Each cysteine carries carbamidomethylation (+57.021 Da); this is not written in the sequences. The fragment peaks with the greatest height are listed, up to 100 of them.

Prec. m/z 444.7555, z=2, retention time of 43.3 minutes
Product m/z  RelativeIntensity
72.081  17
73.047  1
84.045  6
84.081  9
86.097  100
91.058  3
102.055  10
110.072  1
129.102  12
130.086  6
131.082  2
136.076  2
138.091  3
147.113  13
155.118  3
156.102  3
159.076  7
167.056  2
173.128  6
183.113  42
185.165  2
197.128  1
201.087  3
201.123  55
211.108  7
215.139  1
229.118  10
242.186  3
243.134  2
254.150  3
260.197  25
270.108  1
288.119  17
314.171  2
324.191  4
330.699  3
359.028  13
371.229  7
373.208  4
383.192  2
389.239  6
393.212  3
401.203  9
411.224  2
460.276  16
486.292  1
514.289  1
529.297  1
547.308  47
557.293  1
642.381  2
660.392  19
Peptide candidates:
#1 EVLSAELK: 99%
Intensity explained: 81% | Bonds covered: 6 of 7 | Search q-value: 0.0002 | Protein match: Glutathione S-transferase rho (A0A8P4G7K0) | Position in protein: 116-123 | Stretches of unproven order: E1-V2
Peak annotations: 72.08 -> imm(V), 84.05 -> imm(E-H2O), 84.08 -> imm(K-NH3), 86.10 -> imm(L/I), 102.06 -> a1, 129.10 -> y1-H2O, 130.09 -> y1-NH3, 131.08 -> SA-CO internal, 147.11 -> y1, 159.08 -> SA internal, 201.09 -> AE internal, 201.12 -> a2, 211.11 -> b2-H2O, 215.14 -> EL-CO internal, 229.12 -> b2, 242.19 -> y2-H2O, 243.13 -> EL internal, 260.20 -> y2, 270.11 -> SAE-H2O internal, 288.12 -> SAE internal, 314.17 -> AEL internal, 324.19 -> b3-H2O, 330.70 -> y6 2+, 371.23 -> y3-H2O, 389.24 -> y3, 401.20 -> LSAE internal, 411.22 -> b4-H2O, 460.28 -> y4, 529.30 -> y5-H2O, 547.31 -> y5, 642.38 -> y6-H2O, 660.39 -> y6

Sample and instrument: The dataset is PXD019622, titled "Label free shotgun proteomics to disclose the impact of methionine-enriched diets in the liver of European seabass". The sample material stems from Dicentrarchus labrax. Sample conditions: material: liver; time: 85 days of feeding. enzyme=trypsin. For these measurements the instrument was Q Exactive.